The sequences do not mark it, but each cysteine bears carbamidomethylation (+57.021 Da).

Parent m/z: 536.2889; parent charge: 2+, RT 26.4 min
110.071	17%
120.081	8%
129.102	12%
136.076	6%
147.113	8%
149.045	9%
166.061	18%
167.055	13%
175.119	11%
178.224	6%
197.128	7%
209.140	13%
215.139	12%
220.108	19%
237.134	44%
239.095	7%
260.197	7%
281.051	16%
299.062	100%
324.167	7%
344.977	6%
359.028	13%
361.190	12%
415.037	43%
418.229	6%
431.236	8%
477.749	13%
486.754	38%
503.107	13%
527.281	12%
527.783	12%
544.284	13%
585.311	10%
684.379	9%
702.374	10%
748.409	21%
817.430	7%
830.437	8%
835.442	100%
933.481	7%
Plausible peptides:
  VHSFQQLGR, 0.98
Molecular formula: C47H74N16O13
Calculated mass: 1070.5621 Da
Mass error: +1.0 ppm
Share of listed intensity explained: 44%
Bonds covered: 4 of 8
From protein: Epidermal growth factor-like protein 7 (EGFL7, Q9UHF1)
Residues: 241-249
Neutral mass: 1070.563 Da
Cleavage: one end was not made by the enzyme
Ion assignments: 110.071 is imm(H), 120.081 is imm(F), 175.119 is y1, 209.140 is a2, 237.134 is b2, 324.167 is b3, 418.229 is y7^2+, 477.749 is y8-H2O^2+, 486.754 is y8^2+, 527.281 is p-H2O^2+, 527.783 is p-H2O^2+ isotope, 748.409 is y6, 817.430 is y7-H2O, 835.442 is y7

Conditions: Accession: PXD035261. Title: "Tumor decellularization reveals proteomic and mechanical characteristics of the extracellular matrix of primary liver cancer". The sample was prepared from Homo sapiens. Protease: trypsin. Fragment spectra were generated by HCD and measured on Orbitrap Fusion Lumos.